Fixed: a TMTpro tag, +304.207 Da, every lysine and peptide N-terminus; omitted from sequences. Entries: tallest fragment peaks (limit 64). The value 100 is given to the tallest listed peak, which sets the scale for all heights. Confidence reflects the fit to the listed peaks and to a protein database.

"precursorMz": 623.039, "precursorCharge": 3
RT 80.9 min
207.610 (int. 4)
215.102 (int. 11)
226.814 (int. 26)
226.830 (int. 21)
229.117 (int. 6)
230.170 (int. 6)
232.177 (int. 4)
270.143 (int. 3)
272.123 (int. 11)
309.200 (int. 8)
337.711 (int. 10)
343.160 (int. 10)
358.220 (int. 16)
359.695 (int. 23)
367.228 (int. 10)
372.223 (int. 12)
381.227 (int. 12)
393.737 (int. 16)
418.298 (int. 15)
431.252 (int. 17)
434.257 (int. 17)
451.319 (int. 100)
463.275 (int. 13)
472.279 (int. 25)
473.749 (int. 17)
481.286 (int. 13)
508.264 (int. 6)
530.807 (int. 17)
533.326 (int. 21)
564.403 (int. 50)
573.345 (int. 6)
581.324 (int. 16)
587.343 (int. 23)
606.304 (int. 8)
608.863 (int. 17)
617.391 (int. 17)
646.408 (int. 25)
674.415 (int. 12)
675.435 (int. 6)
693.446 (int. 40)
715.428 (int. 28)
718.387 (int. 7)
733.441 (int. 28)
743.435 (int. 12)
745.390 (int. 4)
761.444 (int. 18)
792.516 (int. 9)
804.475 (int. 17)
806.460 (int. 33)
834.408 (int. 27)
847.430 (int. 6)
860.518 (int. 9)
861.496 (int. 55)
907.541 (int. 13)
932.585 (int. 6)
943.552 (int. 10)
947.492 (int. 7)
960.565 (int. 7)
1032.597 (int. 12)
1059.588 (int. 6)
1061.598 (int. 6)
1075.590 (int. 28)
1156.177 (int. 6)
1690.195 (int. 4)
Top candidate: LDLSAGVDVEIK, confident
Modifications: only the fixed ones
Formula: C71[13C]14H145N15[15N]4O26
Species: Bdellovibrio bacteriovorus
Stretches of unproven order: none
Peak assignments: VD internal = 215.102, DL internal = 229.117, GVD internal = 272.123, AGVD internal = 343.160, b1 = 418.298, y1 = 451.319, b2 = 533.326, y2 = 564.403, b3 = 646.408, y3-H2O = 675.435, y3 = 693.446, b4-H2O = 715.428, b4 = 733.441, y4 = 792.516, b5 = 804.475, b6 = 861.496, y5 = 907.541, b7 = 960.565, b8 = 1075.590

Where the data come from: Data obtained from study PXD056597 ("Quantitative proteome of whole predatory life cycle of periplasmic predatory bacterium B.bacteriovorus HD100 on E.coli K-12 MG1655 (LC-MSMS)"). The sample material stems from Bdellovibrio bacteriovorus HD100. Conditions of this sample: strain: HD100 and K-12 MG1655; material: cell pellet; genotype: wild type; medium: Ca/HEPES buffer. Protein digestion was performed with trypsin. These spectra were measured on Orbitrap Fusion Lumos.